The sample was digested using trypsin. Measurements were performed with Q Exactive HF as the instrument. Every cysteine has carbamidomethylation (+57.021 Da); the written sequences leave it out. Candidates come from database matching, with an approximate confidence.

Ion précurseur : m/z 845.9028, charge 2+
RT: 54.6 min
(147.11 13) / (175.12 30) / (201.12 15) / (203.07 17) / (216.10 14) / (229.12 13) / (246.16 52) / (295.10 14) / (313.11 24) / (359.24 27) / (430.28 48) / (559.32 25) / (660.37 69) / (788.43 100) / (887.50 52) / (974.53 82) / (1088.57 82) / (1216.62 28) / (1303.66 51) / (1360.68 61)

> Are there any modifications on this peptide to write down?
No modification to report.

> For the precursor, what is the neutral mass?
By the relation M = (m/z − 1.00728) × 2, M is 1689.791 Da.

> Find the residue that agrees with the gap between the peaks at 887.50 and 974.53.
The spacing of 87.03 matches serine (S), whose residue mass is 87.03.

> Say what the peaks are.
175.12  y1 +R
246.16  y2 +A
359.24  y3 +L
430.28  y4 +A
559.32  y5 +E
660.37  y6 +T
788.43  y7 +Q
887.50  y8 +V
974.53  y9 +S
1088.57  y10 +N
1216.62  y11 +Q
1303.66  y12 +S
1360.68  y13 +G
203.07  b2 +DS
313.11  b3-H2O
216.10  int(SQ)

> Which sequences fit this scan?
DSQGSQNSVQTEALAR (99%)

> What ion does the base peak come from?
The annotation at m/z 788.43 is y7, which stands for the last 7 residues (QTEALAR), charge 1+.